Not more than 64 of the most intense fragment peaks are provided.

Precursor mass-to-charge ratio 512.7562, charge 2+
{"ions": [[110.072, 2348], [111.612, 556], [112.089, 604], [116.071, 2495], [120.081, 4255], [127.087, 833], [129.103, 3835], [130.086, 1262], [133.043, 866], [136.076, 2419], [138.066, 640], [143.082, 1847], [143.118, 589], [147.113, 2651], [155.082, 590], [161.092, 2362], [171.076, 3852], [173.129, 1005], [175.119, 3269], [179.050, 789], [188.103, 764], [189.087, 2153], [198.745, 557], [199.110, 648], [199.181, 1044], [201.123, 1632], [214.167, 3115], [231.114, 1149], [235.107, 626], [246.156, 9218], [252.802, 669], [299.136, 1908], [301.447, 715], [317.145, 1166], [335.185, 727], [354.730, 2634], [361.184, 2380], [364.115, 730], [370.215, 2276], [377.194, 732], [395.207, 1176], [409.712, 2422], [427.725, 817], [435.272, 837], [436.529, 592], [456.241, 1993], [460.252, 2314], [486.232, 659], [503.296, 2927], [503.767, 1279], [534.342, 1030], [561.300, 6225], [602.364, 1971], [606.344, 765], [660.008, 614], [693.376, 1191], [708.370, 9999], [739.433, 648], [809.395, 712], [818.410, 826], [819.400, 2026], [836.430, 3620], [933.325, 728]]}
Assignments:
| m/z | ion |
|---|---|
| 175.12 | y1 |
| 246.16 | y2 |
| 361.18 | y3 |
| 460.25 | y4 |
| 561.30 | y5 |
| 708.37 | y6 |
| 836.43 | y7 |
| 189.09 | b2 |
| 317.15 | b3 |
| 818.41 | y7-H2O |
| 819.40 | y7-NH3 |
| 409.71 | y7-H2O++ |
| 171.08 | b2-H2O |
| 299.14 | b3-H2O |
| 161.09 | a2 |
| 173.13 | int TV-CO |
| 201.12 | int TV |
| 112.09 | Imm-R-NH3 |
| 120.08 | Imm-F |
Proposed sequence: STQFTVDAR (confident)
PTMs: none; Calculated mass: 1023.4985 Da; Mass error: -0.7 ppm; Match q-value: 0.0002; Organism: Danio rerio; Measured neutral mass: 1023.498 Da

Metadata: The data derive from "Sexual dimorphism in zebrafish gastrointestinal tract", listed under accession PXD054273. The sample was prepared from Danio rerio. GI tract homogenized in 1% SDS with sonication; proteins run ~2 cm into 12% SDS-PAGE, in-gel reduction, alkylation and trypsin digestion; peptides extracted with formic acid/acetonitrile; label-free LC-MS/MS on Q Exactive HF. Sample conditions: material: gastrointestinal tract. The protease here was trypsin. The mass spectrometer used was Q Exactive HF, with HCD as the fragmentation method.